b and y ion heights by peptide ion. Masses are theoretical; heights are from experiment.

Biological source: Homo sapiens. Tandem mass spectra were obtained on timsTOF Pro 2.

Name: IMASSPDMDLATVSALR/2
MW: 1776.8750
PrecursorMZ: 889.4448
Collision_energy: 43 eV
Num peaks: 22
245.132 78 b2
316.169 64 b3
359.240 45 y3
403.201 73 b4
446.272 58 y4
490.233 68 b5
587.286 69 b6
646.388 73 y6
702.313 58 b7
717.425 72 y7
830.509 56 y8
833.353 56 b8
945.536 69 y9
1061.464 30 b10
1076.577 43 y10
1191.604 48 y11
1288.657 100 y12
1375.689 38 y13
1419.649 52 b14
1462.721 32 y14
1490.687 43 b15
1533.758 54 y15

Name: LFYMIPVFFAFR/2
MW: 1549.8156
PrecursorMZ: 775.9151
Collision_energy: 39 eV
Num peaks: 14
261.160 16 b2
322.187 11 y2
393.224 14 y3
424.223 33 b3
540.293 13 y4
555.264 20 b4
668.348 7 b5
687.361 14 y5
786.430 10 y6
883.482 100 y7
996.567 19 y8
1127.607 11 y9
1290.670 24 y10
1437.739 3 y11

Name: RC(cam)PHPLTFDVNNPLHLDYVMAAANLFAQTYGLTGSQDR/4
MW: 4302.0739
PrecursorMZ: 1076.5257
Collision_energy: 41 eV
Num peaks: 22
290.146 58 y2
418.204 78 y3
498.741 53 y9²⁺
505.237 66 y4
562.258 55 y5
613.294 30 y11²⁺
648.813 49 y12²⁺
663.306 47 y6
776.390 25 y7
831.414 44 b14²⁺
833.411 42 y8
835.910 44 y15²⁺
871.429 21 y16²⁺
996.474 10 y9
1097.522 27 y10
1145.065 51 b19²⁺
1210.586 100 b20²⁺
1225.581 31 y11
1296.618 50 y12
1430.705 38 b25²⁺
1556.770 12 y14
1670.813 11 y15

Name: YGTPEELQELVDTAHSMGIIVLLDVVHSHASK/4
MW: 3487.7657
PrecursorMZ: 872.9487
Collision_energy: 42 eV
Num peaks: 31
221.092 56 b2
322.140 45 b3
383.204 54 y7²⁺
419.193 27 b4
432.738 100 y8²⁺
442.241 35 y4
490.251 78 y9²⁺
529.273 31 y5
546.793 46 y10²⁺
548.235 41 b5
666.332 48 y6
677.278 36 b6
765.400 55 y7
794.464 33 y15²⁺
842.397 48 b15²⁺
864.469 57 y8
903.501 67 y17²⁺
918.420 52 b8
972.030 29 y18²⁺
979.496 32 y9
1036.486 62 b19²⁺
1047.463 28 b9
1058.073 14 y20²⁺
1092.580 16 y10
1093.028 45 b20²⁺
1115.586 48 y21²⁺
1160.547 37 b10
1205.664 39 y11
1221.662 44 y23²⁺
1350.213 28 y25²⁺
1406.755 51 y26²⁺

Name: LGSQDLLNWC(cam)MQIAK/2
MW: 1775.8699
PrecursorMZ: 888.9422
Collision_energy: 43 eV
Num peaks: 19
331.234 40 y3
386.203 23 b4
459.293 12 y4
501.230 68 b5
590.333 25 y5
614.314 27 b6
727.398 46 b7
750.364 100 y6
841.441 29 b8
936.443 45 y7
1027.521 26 b9
1050.486 13 y8
1163.570 28 y9
1187.551 11 b10
1276.654 18 y10
1318.592 11 b11
1391.681 14 y11
1446.650 9 b12
1630.772 14 b14

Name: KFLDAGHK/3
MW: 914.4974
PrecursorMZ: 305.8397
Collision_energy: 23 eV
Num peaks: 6
284.172 96 y2
389.255 71 b3
412.230 87 y4
504.282 100 b4
527.257 58 y5
640.341 75 y6